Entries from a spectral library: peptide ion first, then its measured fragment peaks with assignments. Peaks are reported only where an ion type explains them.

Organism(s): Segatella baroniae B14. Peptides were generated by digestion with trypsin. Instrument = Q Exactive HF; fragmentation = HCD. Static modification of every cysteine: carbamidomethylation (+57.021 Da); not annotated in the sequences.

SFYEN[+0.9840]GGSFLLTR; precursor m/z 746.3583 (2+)
```text
1257.609 -- 26 = y11
1094.547 -- 59 = y10
1076.536 -- 14 = y10-18
965.504 -- 100 = y9
947.499 -- 7 = y9-18
850.478 -- 43 = y8
793.457 -- 16 = y7
736.436 -- 8 = y6
649.402 -- 9 = y5
527.217 -- 3 = b4
502.334 -- 8 = y4
408.142 -- 3 = internal YEN[+0.9840]
398.170 -- 11 = b3
389.251 -- 11 = y3
311.137 -- 2 = internal FY
293.113 -- 20 = internal YE
283.144 -- 5 = internal FY-28
276.166 -- 9 = y2
265.118 -- 24 = internal YE-28
245.076 -- 3 = internal EN[+0.9840]
235.107 -- 35 = b2
230.076 -- 7 = internal N[+0.9840]GG
215.140 -- 5 = internal LT
207.113 -- 65 = a2
197.129 -- 4 = internal LT-18
187.144 -- 3 = internal LT-28
175.119 -- 12 = y1
158.093 -- 3 = y1-17
136.076 -- 96 = Imm-Y
120.081 -- 22 = Imm-F
```
Confidence: 99%

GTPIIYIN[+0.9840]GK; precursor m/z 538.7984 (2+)
```text
918.528 -- 4 = y8
821.474 -- 6 = y7
715.405 -- 2 = internal PIIYIN[+0.9840]
708.392 -- 24 = y6
595.307 -- 11 = y5
487.291 -- 3 = internal PIIY
459.767 -- 10 = y8^2+
432.244 -- 5 = y4
324.228 -- 5 = internal PII
319.161 -- 7 = y3
238.119 -- 3 = b3-18
228.134 -- 3 = a3
204.134 -- 13 = y2
159.076 -- 5 = b2
147.113 -- 14 = y1
136.076 -- 8 = Imm-Y
131.081 -- 6 = a2
130.086 -- 10 = y1-17
129.102 -- 30 = y1-18
86.097 -- 100 = Imm-L/I
84.081 -- 15 = Imm-K-17
```
Confidence: 90%